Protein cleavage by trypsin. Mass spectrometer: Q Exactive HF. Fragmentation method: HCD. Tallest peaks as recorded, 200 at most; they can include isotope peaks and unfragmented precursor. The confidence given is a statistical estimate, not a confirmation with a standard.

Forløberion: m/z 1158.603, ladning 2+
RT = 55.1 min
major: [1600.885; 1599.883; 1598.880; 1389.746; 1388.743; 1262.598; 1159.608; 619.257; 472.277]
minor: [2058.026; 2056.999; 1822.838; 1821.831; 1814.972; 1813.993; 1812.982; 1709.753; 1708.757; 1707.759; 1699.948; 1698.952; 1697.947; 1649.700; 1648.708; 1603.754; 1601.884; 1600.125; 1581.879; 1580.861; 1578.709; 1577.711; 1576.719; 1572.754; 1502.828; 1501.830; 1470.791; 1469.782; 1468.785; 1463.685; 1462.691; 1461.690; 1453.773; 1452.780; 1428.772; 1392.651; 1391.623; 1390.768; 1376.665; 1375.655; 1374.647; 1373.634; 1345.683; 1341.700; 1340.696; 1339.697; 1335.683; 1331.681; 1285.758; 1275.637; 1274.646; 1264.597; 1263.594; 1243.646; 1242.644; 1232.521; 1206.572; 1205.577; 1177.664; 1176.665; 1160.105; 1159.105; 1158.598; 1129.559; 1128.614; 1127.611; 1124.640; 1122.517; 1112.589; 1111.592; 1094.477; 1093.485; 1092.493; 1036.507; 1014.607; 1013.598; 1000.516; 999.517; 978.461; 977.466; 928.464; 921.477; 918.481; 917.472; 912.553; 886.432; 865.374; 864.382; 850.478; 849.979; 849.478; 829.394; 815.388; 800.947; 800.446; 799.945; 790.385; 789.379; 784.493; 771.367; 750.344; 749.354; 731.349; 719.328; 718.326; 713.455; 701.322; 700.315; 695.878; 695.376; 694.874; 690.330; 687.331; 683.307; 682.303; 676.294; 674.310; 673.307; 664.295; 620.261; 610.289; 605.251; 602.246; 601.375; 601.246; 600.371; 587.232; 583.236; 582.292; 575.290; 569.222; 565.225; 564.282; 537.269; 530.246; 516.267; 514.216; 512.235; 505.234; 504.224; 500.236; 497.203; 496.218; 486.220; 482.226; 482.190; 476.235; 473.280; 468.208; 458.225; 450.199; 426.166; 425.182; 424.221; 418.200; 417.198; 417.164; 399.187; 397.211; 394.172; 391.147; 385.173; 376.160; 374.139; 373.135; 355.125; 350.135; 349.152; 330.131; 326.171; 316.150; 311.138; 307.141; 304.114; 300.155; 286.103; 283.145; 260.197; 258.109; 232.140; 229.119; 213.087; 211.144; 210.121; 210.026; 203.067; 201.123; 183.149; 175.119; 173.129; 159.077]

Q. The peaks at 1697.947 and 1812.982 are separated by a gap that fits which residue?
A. The gap is 115.035, which matches aspartate (D), residue mass 115.027.

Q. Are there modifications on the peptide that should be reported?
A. None.

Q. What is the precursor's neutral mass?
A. The m/z less the proton mass (1.00728), all multiplied by 2, is 2315.191 Da.

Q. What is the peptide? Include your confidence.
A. DSTSLDVPIPDYTQALKPDLK
How sure: 0.99

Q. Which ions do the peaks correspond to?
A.
| m/z | ion |
|---|---|
| 260.20 | y2 |
| 472.28 | y4 |
| 600.37 | y5 |
| 713.46 | y6 |
| 784.49 | y7 |
| 912.55 | y8 |
| 1013.60 | y9 |
| 1176.67 | y10 |
| 1388.74 | y12 |
| 694.87 | y12^2 |
| 1501.83 | y13 |
| 1598.88 | y14 |
| 799.95 | y14^2 |
| 1697.95 | y15 |
| 849.48 | y15^2 |
| 1812.98 | y16 |
| 203.07 | b2 |
| 304.11 | b3 |
| 391.15 | b4 |
| 619.26 | b6 |
| 718.33 | b7 |
| 928.46 | b9 |
| 1603.75 | b15 |
| 2057.00 | b19 |
| 1580.86 | y14-H2O |
| 286.10 | b3-H2O |
| 373.14 | b4-H2O |
| 486.22 | b5-H2O |
| 601.25 | b6-H2O |
| 700.32 | b7-H2O |
| 690.33 | a7 |
| 1158.60 | prec^2 |
| 173.13 | SL-CO internal |
| 183.15 | PI-CO internal |
| 201.12 | SL internal |
| 211.14 | PI internal |
| 213.09 | PD internal |
| 229.12 | LD internal |
| 316.15 | SLD internal |
| 326.17 | IPD internal |
| 417.20 | TSLD internal |
| 676.29 | PDYTQA internal |
| 687.33 | PIPDYT internal |
| 374.14 | b4-H2O isotope |
| 418.20 | TSLD internal isotope |
| 473.28 | y4 isotope |
| 601.38 | y5 isotope |
| 602.25 | b6-H2O isotope |
| 620.26 | b6 isotope |
| 695.38 | y12^2 isotope |
| 695.88 | y12^2 2nd isotope |
| 701.32 | b7-H2O isotope |
| 719.33 | b7 isotope |
| 800.45 | y14^2 isotope |
| 800.95 | y14^2 2nd isotope |
| 849.98 | y15^2 isotope |
| 850.48 | y15^2 2nd isotope |
| 1014.61 | y9 isotope |
| 1159.11 | prec^2 isotope |
| 1177.66 | y10 isotope |
| 1389.75 | y12 isotope |
| 1502.83 | y13 isotope |
| 1599.88 | y14 isotope |
| 1600.89 | y14 2nd isotope |
| 1601.88 | y14 3rd isotope |
| 1698.95 | y15 isotope |
| 1699.95 | y15 2nd isotope |
| 1813.99 | y16 isotope |

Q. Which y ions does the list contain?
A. y2, y4, y5, y6, y7, y8, y9, y10, y12, y13, y14, y15 and y16.

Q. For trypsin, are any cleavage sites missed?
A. No missed sites.

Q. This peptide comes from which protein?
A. Glutamyl-tRNA(Gln) amidotransferase subunit A (gatA, P73558), residues 233 to 253.